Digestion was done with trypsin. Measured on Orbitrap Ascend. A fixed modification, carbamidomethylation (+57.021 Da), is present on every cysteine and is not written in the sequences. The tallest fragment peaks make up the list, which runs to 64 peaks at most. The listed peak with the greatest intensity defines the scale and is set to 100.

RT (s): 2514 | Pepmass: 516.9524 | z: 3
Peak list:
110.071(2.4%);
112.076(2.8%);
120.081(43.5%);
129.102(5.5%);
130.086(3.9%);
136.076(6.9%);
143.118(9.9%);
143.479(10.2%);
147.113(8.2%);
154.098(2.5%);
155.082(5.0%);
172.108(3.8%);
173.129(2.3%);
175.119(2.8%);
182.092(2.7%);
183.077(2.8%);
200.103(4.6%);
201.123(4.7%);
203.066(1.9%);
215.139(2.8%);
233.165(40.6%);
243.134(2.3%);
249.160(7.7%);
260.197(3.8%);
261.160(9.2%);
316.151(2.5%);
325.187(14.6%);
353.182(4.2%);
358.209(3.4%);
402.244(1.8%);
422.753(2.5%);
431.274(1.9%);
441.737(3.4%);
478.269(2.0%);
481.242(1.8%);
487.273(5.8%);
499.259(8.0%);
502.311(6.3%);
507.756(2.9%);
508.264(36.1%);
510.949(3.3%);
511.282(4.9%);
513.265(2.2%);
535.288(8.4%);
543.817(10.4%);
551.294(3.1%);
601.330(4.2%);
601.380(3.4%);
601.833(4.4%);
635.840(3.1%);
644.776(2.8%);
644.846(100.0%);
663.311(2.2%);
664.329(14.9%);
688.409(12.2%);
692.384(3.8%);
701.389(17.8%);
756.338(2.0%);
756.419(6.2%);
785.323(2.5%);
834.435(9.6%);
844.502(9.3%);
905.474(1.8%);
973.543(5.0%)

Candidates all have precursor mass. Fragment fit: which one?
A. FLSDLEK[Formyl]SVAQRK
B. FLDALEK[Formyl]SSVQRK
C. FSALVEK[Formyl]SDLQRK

Chosen: A (FLSDLEK[Formyl]SVAQRK).

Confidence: probable
Matched peaks: {"y1": 147.113, "y3": 431.274, "y4": 502.311, "y5": 601.380, "y6": 688.409, "y7": 844.502, "y7(2+)": 422.753, "y8": 973.543, "y8(2+)": 487.273, "y9(2+)": 543.817, "y10(2+)": 601.330, "y11(2+)": 644.846, "y12(2+)": 701.389, "b2": 261.160, "y1-18": 129.102, "y1-17": 130.086, "y8-18(2+)": 478.269, "y11-18(2+)": 635.840, "y12-18(2+)": 692.384, "a2": 233.165, "precursor-18(3+)": 510.949, "int(AQ-28)": 172.108, "int(LS-28)": 173.129, "int(AQ)": 200.103, "int(LS)": 201.123, "int(SD)": 203.066, "int(LE-28)": 215.139, "int(LE)": 243.134, "int(LSD)": 316.151, "immonium F": 120.081, "precursor-18(3+) M+1": 511.282, "y10(2+) M+1": 601.833}